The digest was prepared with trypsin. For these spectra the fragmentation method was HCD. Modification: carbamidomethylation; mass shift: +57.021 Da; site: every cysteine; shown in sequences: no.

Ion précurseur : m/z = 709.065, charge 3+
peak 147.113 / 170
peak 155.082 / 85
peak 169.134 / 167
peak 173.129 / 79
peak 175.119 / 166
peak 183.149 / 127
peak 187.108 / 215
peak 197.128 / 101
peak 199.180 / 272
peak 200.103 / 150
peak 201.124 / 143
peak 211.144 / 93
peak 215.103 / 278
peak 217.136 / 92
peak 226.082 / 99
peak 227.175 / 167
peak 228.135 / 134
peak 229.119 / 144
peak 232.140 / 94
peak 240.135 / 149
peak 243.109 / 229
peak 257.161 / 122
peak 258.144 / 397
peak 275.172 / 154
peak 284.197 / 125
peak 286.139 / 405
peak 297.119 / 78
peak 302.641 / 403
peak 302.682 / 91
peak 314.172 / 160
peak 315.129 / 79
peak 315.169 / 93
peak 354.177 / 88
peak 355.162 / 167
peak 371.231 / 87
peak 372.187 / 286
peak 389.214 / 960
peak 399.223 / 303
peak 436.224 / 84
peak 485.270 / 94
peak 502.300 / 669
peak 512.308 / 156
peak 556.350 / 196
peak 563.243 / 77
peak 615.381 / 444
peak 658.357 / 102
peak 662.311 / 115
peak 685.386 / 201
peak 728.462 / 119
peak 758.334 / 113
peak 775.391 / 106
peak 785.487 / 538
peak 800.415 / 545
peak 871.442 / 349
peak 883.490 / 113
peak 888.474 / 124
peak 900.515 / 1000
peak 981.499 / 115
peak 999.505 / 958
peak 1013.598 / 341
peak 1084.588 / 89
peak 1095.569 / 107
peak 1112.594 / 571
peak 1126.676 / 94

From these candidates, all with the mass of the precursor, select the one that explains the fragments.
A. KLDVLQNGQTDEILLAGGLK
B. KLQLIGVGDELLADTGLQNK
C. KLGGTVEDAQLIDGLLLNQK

The answer is C, KLGGTVEDAQLIDGLLLNQK.

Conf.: secure, 99%
Assignments: [(147.11, "y1"), (173.13, "int. TV-CO"), (199.18, "int. LI-CO"), (200.10, "int. AQ"), (201.12, "int. TV"), (227.18, "int. LI"), (228.14, "int. LN"), (229.12, "int. VE"), (243.11, "int. NQ"), (257.16, "y2-H2O"), (258.14, "y2-NH3"), (275.17, "y2"), (284.20, "int. GLL"), (286.14, "int. IDG"), (315.13, "int. DAQ"), (372.19, "y3-NH3"), (389.21, "y3"), (399.22, "int. LIDG"), (436.22, "b9++"), (485.27, "y4-NH3"), (502.30, "y4"), (556.35, "b6"), (615.38, "y5"), (685.39, "b7"), (728.46, "y6"), (785.49, "y7"), (800.42, "b8"), (871.44, "b9"), (883.49, "y8-NH3"), (900.52, "y8"), (981.50, "b10-H2O"), (999.51, "b10"), (1013.60, "y9"), (1095.57, "b11-NH3"), (1112.59, "b11"), (1126.68, "y10")]